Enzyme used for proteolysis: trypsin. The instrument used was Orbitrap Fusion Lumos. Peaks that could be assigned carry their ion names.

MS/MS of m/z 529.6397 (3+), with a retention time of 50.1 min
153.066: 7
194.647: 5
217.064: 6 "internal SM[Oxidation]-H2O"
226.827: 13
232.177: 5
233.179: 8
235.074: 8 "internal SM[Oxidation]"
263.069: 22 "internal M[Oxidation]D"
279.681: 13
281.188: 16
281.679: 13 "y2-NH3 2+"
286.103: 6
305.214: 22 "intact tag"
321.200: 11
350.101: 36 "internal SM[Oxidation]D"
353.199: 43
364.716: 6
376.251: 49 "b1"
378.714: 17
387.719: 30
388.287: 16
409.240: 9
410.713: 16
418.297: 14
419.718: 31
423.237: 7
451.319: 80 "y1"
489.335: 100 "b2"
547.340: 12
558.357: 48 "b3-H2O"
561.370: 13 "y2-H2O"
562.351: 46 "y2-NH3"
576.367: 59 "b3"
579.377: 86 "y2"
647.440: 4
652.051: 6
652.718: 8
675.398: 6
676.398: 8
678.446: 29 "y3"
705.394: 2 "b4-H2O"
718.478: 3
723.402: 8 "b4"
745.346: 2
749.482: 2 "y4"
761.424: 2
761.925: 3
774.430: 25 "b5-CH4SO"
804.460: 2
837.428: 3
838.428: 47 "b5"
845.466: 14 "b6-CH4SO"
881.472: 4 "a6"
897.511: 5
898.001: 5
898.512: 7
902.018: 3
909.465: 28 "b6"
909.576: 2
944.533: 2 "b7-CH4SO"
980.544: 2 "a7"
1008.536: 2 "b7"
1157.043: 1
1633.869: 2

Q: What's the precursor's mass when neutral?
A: It is 1585.897 Da, since (m/z − 1.00728) × 3 gives that value.

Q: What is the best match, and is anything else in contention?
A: [TMTpro]-ALSM[Oxidation]DAVQK[TMTpro], 99%

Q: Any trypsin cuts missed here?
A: Missed sites: 0.

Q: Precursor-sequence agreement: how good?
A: Using the theoretical m/z of 529.6404, one obtains an error of -1.4 ppm.

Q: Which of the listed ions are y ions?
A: y1, y2, y3 and y4.